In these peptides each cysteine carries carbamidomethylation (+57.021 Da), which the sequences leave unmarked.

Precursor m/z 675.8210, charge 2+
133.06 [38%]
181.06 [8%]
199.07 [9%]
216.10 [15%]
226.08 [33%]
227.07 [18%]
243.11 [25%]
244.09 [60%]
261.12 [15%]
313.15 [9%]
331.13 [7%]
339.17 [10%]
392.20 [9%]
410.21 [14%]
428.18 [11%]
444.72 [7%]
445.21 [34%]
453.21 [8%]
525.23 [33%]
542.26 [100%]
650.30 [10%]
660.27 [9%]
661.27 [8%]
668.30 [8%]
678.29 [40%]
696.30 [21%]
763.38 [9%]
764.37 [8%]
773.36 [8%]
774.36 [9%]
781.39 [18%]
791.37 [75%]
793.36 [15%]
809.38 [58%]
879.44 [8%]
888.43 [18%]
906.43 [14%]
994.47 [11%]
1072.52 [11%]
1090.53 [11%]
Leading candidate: ENLDSHLPPSQN
Match confidence: 0.99
Precursor mass error: +4.7 ppm; Bonds covered: 8 of 11; Source protein: Cyclin-dependent kinase 6 (CDK6, Q00534); Observed mass: 1349.627 Da; Order not fixed by the main ion series: E1-N2, S5-H6, P9-S10
Assignments:
133.06	y1
261.12	y2
445.21	y4
542.26	y5
879.44	y8
994.47	y9
244.09	b2
696.30	b6
809.38	b7
906.43	b8
1090.53	b10
243.11	y2-H2O
331.13	y3-NH3
428.18	y4-NH3
525.23	y5-NH3
226.08	b2-H2O
227.07	b2-NH3
339.17	b3-H2O
678.29	b6-H2O
791.37	b7-H2O
888.43	b8-H2O
444.72	b8-H2O 2+
1072.52	b10-H2O
216.10	a2
668.30	a6
781.39	a7
313.15	int. PSQ
410.21	int. PPSQ

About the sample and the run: Biological source: Homo sapiens. The data were collected using HCD fragmentation.